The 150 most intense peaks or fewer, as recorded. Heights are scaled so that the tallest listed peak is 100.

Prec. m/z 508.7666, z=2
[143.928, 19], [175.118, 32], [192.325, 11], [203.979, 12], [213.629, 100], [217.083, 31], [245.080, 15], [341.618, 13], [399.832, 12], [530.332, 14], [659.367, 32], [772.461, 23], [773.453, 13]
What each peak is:
175.118 → y1+
217.083 → a2+
245.080 → b2+
530.332 → y4+
659.367 → y5+
772.461 → y6+
Sequences that fit: {"DEIEELLR": "99%"}
Modifications: none
Elemental formula: C43H73N11O17
Precursor mass error: +0.1 ppm
Explained intensity: 45%
Bond coverage: 4 of 7
Species: Mycobacterium tuberculosis
Observed mass: 1015.519 Da
Residues whose order the peaks leave open: D1-E2, E5-L7

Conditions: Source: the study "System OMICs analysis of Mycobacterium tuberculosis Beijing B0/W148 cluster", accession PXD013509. The biological material was derived from Mycobacterium tuberculosis. The sample: material: cells; medium: Middlebrook 7H9 with OADC; extract: whole-cell lysate, in-gel trypsin digest. The protease used was trypsin. The instrument was Q Exactive.